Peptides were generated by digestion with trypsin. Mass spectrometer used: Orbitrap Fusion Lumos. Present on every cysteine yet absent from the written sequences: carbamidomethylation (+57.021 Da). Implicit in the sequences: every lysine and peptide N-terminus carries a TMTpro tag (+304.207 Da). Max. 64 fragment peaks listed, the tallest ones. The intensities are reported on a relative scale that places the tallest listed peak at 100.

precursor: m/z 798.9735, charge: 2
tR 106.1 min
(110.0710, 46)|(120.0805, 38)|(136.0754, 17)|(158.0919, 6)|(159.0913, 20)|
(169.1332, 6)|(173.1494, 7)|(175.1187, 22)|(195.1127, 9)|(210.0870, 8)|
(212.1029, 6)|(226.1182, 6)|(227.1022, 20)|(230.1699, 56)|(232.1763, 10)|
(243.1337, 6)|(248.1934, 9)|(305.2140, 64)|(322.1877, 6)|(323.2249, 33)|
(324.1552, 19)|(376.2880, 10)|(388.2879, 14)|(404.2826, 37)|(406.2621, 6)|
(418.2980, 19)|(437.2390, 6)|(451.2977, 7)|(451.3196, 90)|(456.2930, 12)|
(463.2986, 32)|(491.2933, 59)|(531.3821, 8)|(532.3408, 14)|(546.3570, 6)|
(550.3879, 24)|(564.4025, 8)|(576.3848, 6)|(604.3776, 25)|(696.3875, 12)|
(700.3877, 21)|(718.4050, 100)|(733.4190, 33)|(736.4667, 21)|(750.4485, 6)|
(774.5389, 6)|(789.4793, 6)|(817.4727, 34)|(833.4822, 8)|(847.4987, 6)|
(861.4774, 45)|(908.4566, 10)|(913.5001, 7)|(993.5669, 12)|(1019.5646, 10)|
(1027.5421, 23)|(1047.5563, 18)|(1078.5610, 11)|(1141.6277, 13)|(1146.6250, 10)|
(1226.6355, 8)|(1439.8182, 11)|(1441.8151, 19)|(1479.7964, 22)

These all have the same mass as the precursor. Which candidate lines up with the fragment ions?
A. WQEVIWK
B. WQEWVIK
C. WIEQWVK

C, sequence WIEQWVK. The b and y ions that match come to 3 for A, 4 for B and 10 for C.

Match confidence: near certain, 99%
Annotation:
- Imm-W, 159.0913
- intact tag, 305.2140
- y1+, 451.3196
- a1+, 463.2986
- b1+, 491.2933
- y2+, 550.3879
- a2+, 576.3848
- b2+, 604.3776
- b3+, 733.4190
- y3+, 736.4667
- a4+, 833.4822
- y4-NH3+, 847.4987
- b4+, 861.4774
- y5+, 993.5669
- a5+, 1019.5646
- b5+, 1047.5563
- b6+, 1146.6250